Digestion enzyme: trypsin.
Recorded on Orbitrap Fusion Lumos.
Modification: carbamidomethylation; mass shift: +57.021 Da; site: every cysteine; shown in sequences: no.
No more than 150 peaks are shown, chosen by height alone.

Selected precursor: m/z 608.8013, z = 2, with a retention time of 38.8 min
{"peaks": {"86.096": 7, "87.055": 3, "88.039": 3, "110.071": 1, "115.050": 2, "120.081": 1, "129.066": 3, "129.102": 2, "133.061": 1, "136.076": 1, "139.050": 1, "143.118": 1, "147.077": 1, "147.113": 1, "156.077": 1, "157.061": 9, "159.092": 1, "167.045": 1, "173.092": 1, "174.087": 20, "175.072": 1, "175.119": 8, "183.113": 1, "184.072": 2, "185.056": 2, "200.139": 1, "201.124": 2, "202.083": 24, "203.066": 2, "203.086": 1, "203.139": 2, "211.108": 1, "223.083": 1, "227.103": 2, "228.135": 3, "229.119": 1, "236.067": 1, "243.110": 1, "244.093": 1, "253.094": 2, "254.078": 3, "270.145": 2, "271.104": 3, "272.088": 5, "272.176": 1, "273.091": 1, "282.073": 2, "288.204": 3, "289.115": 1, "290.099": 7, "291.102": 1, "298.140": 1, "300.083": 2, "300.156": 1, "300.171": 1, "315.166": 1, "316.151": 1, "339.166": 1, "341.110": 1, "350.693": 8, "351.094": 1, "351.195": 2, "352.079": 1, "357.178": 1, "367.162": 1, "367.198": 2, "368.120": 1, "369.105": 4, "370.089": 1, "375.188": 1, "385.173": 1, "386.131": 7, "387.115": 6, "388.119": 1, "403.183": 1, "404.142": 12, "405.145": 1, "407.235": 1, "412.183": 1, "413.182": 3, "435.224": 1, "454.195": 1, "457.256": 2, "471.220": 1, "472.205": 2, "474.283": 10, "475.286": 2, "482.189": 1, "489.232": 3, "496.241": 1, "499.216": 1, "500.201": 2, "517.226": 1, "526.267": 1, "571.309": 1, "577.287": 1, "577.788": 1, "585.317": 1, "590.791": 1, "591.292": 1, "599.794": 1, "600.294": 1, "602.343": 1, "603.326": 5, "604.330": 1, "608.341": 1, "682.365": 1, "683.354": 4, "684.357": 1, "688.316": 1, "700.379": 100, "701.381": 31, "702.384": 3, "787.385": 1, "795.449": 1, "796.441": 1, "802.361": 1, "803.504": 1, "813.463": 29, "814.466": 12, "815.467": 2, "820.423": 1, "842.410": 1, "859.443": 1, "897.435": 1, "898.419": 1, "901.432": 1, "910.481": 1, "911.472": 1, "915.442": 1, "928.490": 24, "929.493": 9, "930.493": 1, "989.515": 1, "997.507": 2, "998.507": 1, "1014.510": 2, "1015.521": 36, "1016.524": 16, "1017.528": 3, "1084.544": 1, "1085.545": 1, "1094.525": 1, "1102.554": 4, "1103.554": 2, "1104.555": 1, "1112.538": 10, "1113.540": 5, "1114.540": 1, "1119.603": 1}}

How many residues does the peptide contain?
10 amino acid residues.

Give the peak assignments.
175.119 y1 +R | 288.204 y2 +I | 474.283 y3 +W | 603.326 y4 +E | 700.379 y5 +P | 350.693 y5^2 | 813.463 y6 +L | 407.235 y6^2 | 928.490 y7 +D | 1015.521 y8 +S | 1102.554 y9 +S | 202.083 b2 +NS | 289.115 b3 +S | 404.142 b4 +D | 517.226 b5 +L | 457.256 y3-NH3 | 585.317 y4-H2O | 682.365 y5-H2O | 683.354 y5-NH3 | 795.449 y6-H2O | 796.441 y6-NH3 | 910.481 y7-H2O | 911.472 y7-NH3 | 997.507 y8-H2O | 1084.544 y9-H2O | 184.072 b2-H2O | 185.056 b2-NH3 | 271.104 b3-H2O | 272.088 b3-NH3 | 386.131 b4-H2O | 387.115 b4-NH3 | 499.216 b5-H2O | 500.201 b5-NH3 | 87.055 a1 | 174.087 a2 | 489.232 a5 | 599.794 precursor-H2O^2 | 147.077 int. SS-CO | 157.061 int. SS-H2O | 175.072 int. SS | 201.124 int. DL-CO | 203.066 int. SD | 227.103 int. PE | 229.119 int. DL | 272.176 int. WI-CO | 290.099 int. SSD | 298.140 int. SDL-H2O | 300.171 int. WI | 316.151 int. SDL | 403.183 int. SSDL | 413.182 int. PEW | 526.267 int. LPEW | 86.096 Imm-L/I | 88.039 Imm-D | 159.092 Imm-W | 203.086 b2 M+1 | 273.091 b3-NH3 M+1 | 291.102 int. SSD M+1 | 351.195 y5^2 M+1 | 388.119 b4-NH3 M+1 | 405.145 b4 M+1 | 475.286 y3 M+1 | 600.294 precursor-H2O^2 M+1 | 604.330 y4 M+1 | 684.357 y5-NH3 M+1 | 701.381 y5 M+1 | 702.384 y5 M+2 | 814.466 y6 M+1 | 815.467 y6 M+2 | 929.493 y7 M+1 | 930.493 y7 M+2 | 998.507 y8-H2O M+1 | 1016.524 y8 M+1 | 1017.528 y8 M+2 | 1085.545 y9-H2O M+1

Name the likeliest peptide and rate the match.
  NSSDLPEWIR 0.99
Likely also present: INSEDDKIVLA/2 at m/z 608.82, with 203.139 y2 | 228.135 b2 | 315.166 b3 | 802.361 b7 | 915.442 b8 | 989.515 y9 | 1014.510 b9 | 1103.554 y10